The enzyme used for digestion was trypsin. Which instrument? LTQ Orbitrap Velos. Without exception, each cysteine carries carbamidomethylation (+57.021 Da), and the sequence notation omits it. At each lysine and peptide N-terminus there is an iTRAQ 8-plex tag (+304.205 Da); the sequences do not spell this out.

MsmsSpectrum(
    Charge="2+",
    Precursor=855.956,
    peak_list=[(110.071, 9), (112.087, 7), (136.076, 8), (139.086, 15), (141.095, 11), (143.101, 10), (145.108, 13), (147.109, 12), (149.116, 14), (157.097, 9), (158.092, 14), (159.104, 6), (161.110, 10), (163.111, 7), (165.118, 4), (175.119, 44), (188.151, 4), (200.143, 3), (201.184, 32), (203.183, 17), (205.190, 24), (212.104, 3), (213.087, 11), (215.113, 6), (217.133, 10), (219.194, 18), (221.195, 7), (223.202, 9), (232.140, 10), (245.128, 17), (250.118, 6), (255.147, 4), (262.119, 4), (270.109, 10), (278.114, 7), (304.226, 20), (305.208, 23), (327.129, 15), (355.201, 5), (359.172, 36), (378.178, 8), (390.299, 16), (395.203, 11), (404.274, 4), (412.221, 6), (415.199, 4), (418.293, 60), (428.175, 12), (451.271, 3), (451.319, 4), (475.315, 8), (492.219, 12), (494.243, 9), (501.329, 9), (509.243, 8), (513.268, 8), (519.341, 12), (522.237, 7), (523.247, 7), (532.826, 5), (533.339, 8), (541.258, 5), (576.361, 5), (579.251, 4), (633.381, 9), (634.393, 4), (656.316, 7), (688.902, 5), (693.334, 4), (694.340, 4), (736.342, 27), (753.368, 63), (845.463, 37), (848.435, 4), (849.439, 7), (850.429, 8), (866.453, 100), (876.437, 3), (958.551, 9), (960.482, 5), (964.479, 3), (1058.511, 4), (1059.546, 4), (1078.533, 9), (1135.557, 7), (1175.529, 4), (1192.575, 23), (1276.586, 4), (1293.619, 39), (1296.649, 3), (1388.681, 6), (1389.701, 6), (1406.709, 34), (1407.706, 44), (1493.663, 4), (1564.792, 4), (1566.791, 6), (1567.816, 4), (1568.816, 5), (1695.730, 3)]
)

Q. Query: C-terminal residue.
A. Arginine, written R.

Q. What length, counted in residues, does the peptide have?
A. Its length is 13 residues.

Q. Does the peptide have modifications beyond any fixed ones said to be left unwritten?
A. No, there is none to report.

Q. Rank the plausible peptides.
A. LTGGPDIPFNYGR
Conf.: 99%

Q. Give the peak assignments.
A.
175.119,y1
232.140,y2
395.203,y3
509.243,y4
656.316,y5
753.368,y6
866.453,y7
1078.533,y9
1135.557,y10
1192.575,y11
1293.619,y12
418.293,b1
519.341,b2
576.361,b3
633.381,b4
845.463,b6
958.551,b7
158.092,y1-NH3
215.113,y2-NH3
378.178,y3-NH3
492.219,y4-NH3
736.342,y6-NH3
849.439,y7-NH3
1175.529,y11-NH3
1276.586,y12-NH3
501.329,b2-H2O
390.299,a1
212.104,internal GGP
213.087,internal PD
217.133,internal PF-CO
245.128,internal PF
250.118,internal NY-CO
262.119,internal FN
270.109,internal GPD
278.114,internal NY
327.129,internal GGPD
359.172,internal PFN
522.237,internal PFNY
579.251,internal PFNYG
112.087,immonium R-NH3
136.076,immonium Y

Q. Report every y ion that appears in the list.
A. y1, y2, y3, y4, y5, y6, y7, y9, y10, y11 and y12.

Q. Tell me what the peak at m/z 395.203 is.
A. You are looking at y3 at m/z 395.203, which corresponds to the last 3 residues (YGR), charge 1+.

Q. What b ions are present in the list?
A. b1, b2, b3, b4, b6 and b7.

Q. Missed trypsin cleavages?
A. None present.